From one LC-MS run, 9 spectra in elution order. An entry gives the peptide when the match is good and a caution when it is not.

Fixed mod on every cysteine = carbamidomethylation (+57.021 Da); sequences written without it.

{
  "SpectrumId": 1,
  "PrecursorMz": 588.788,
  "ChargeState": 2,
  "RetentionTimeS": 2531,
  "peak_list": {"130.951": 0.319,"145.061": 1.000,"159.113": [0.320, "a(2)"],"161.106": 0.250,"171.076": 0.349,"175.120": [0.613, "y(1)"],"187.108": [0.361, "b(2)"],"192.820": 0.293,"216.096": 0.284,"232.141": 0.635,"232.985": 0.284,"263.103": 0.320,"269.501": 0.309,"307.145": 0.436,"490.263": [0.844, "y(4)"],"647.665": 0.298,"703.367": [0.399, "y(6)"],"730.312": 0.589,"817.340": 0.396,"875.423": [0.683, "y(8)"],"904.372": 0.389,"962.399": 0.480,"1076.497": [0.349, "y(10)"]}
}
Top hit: VSNGDNVSVER selected as M+1
Conf.: firm, 99%
Could also be: n/a
Modifications: none
Share of listed intensity explained: 35%
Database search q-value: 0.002
Protein: Vesicle-fusing ATPase (LOC112278922, A0A2K1L298)
Precursor neutral mass: 1175.561 Da (M+1 peak)
Order taken from the database: G4-D5, N6-V7, S8-E10

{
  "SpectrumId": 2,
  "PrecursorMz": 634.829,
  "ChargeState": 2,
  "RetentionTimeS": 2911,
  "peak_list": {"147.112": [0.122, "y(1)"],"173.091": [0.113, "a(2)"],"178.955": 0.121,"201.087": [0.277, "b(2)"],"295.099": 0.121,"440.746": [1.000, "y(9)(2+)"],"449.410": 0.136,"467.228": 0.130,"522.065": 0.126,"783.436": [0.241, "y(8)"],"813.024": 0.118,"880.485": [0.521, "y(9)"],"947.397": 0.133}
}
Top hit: AETSPPSGQPAVK
Conf.: good, 90%
Could also be: n/a
Modifications: none
Share of listed intensity explained: 72%
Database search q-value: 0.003
Protein: PDZ domain-containing protein (LOC112272708, A0A2K1IYJ7)
Precursor neutral mass: 1267.643 Da
Order taken from the database: A1-E2, T3-S4, P6-V12

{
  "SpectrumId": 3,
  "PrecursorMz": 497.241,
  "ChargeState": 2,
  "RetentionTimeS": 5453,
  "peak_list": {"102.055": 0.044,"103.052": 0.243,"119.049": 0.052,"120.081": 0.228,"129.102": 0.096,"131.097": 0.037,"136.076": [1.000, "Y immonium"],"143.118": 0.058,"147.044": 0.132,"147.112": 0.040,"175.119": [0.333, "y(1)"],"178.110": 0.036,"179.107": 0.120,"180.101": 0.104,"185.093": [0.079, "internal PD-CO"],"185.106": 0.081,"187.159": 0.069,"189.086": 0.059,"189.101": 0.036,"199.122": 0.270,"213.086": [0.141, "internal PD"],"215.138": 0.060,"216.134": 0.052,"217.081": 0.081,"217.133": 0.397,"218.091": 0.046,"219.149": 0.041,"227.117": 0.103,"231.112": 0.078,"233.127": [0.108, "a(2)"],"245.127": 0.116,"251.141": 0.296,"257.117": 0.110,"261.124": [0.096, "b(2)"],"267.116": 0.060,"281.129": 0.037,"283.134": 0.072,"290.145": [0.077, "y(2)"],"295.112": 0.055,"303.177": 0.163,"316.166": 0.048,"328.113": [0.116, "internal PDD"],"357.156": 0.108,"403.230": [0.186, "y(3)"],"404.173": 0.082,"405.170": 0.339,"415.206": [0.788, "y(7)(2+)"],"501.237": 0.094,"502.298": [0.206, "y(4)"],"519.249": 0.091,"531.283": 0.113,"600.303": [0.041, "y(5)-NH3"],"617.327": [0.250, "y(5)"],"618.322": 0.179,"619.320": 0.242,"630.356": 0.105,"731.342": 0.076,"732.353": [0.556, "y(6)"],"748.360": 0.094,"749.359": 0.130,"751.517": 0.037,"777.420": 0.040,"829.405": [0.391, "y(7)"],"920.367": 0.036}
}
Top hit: YPDDVLDR selected as M+1
Conf.: firm, 99%
Could also be: n/a
Modifications: none
Share of listed intensity explained: 45%
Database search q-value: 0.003
Precursor neutral mass: 992.467 Da (M+1 peak)
Order taken from the database: none

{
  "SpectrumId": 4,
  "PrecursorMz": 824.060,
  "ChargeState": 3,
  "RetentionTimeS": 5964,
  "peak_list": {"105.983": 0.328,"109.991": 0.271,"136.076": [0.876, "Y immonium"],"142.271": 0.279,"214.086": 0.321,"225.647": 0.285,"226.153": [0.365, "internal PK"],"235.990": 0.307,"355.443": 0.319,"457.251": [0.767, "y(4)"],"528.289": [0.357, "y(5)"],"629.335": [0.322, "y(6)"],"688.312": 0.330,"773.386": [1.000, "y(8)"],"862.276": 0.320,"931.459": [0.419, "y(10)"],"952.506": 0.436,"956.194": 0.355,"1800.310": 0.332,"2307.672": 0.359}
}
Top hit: MPKPISYYANEENGTGSTAPNAR selected as M+2
Conf.: tentative, 55%
Could also be: n/a
Precursor neutral mass: 2469.158 Da (M+2 peak)

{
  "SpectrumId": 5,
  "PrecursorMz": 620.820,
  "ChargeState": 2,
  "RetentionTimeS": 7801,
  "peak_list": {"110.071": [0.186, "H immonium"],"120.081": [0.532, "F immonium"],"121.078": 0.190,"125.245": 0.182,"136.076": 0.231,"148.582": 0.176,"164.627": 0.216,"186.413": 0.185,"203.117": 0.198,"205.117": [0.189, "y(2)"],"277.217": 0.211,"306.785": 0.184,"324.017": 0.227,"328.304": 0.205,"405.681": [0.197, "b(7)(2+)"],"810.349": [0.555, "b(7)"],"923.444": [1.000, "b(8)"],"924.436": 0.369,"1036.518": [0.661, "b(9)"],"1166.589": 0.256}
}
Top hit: NAHPNEFLLVS
Conf.: fair, 65%
Could also be: n/a
Precursor neutral mass: 1239.625 Da

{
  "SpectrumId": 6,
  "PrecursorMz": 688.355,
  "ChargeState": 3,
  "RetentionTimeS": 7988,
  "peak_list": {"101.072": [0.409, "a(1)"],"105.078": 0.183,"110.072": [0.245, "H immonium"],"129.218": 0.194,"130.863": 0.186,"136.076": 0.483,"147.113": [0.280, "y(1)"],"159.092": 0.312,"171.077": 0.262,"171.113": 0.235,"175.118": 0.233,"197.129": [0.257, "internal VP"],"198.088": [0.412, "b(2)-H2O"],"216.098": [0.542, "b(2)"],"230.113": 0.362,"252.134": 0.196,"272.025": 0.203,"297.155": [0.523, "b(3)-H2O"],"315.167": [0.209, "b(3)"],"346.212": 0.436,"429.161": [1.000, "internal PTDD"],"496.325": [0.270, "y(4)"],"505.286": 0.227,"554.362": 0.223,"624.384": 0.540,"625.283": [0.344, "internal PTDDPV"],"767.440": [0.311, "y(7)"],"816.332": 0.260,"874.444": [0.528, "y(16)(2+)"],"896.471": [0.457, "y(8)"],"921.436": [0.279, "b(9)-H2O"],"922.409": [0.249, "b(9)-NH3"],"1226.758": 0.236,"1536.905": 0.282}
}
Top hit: QSVPTDDPVVQEAAEHVIK selected as M+1
Conf.: good, 90%
Could also be: n/a
Modifications: none
Share of listed intensity explained: 56%
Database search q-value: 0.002
Protein: Cysteine proteinase inhibitor (LOC112292851, A0A2K1JEF1)
Precursor neutral mass: 2062.043 Da (M+1 peak)
Order taken from the database: Q1-S2, P4-Q11, A13-E15, H16-I18

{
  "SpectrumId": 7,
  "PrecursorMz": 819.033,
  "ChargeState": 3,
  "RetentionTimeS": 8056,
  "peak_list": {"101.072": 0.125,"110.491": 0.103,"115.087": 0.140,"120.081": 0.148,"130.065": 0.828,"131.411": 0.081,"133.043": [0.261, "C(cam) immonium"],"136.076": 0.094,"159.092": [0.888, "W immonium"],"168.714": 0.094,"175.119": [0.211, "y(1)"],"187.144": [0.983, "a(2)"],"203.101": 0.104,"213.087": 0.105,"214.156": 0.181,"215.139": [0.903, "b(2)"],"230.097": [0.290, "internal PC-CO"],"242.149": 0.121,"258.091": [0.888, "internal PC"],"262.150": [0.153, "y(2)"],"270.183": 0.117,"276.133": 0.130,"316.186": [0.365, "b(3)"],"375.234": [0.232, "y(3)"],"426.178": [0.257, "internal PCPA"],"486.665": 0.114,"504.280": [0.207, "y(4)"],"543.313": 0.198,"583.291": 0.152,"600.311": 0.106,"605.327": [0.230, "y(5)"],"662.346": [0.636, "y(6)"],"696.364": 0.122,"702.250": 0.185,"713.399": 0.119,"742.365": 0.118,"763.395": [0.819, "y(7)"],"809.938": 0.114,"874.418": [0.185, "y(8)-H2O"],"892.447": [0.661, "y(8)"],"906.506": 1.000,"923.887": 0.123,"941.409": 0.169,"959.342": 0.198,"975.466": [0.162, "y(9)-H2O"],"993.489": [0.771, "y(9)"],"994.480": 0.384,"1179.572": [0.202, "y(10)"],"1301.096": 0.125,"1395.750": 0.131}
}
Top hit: TLTPCPASGNCDWTETGTELSR selected as M+2
Conf.: good, 95%
Could also be: n/a
Modifications: only the fixed ones
Share of listed intensity explained: 62%
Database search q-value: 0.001
Protein: Galactose oxidase-like Early set domain-containing protein (LOC112294628, A9T6J0)
Precursor neutral mass: 2454.077 Da (M+2 peak)
Order taken from the database: T1-L2, P4-D12

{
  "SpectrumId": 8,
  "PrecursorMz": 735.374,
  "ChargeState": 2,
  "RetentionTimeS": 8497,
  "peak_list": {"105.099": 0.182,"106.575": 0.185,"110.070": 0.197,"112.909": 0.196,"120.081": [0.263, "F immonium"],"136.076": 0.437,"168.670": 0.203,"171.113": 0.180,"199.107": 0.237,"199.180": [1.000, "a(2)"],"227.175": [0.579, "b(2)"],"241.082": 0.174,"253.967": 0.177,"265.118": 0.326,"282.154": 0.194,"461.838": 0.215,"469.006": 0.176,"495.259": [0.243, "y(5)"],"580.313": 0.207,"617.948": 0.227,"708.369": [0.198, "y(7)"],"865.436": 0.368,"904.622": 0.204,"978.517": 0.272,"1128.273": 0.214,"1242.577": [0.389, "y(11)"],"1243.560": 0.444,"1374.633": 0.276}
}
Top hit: IIEEEFNVSGFGK selected as M+1
Conf.: fair, 70%
Could also be: n/a
Precursor neutral mass: 1468.733 Da (M+1 peak)

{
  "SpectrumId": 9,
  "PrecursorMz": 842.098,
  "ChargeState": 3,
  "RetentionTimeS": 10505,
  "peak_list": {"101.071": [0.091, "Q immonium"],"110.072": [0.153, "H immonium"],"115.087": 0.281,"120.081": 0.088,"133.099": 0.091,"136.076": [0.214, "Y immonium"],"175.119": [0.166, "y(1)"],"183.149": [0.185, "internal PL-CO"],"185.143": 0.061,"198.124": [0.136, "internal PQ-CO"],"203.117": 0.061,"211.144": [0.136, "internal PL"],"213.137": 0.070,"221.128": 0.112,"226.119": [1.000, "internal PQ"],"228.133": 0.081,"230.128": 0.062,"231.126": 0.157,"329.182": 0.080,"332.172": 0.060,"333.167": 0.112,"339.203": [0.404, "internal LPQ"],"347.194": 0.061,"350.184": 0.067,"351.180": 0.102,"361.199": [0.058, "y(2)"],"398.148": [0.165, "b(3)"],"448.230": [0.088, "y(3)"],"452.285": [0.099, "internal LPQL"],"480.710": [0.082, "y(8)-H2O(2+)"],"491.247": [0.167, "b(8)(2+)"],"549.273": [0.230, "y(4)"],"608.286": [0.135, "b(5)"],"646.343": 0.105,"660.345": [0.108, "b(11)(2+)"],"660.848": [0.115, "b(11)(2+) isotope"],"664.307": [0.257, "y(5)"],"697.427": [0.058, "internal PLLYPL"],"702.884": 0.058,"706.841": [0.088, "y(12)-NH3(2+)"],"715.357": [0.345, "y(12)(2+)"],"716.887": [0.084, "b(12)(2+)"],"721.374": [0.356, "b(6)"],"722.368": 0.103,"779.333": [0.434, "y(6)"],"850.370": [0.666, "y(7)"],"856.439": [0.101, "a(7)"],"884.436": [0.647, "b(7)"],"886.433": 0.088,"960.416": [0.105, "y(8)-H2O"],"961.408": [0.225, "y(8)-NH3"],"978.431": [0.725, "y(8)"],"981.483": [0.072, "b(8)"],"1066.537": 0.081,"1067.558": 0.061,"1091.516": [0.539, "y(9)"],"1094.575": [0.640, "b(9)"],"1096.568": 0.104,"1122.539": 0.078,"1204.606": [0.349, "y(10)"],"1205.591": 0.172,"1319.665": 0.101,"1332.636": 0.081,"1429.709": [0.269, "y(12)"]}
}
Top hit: MEHPLLYPLPQLLQADDTSWR selected as M+1
Conf.: firm, 99%
Could also be: n/a
Modifications: none
Share of listed intensity explained: 79%
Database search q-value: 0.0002
Precursor neutral mass: 2523.272 Da (M+1 peak)
Order taken from the database: M1-H3, P4-L5, P10-Q11

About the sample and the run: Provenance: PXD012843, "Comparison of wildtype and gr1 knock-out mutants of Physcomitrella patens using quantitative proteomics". The sample comes from Physcomitrium patens. Sample details: material: protonema; treatment: high light; time: 1 h; mixed genotypes: wild type background (plastid roGFP2 sensor line) and gr1 knockout. enzyme=trypsin. Spectra were acquired by HCD fragmentation; the instrument was Q Exactive.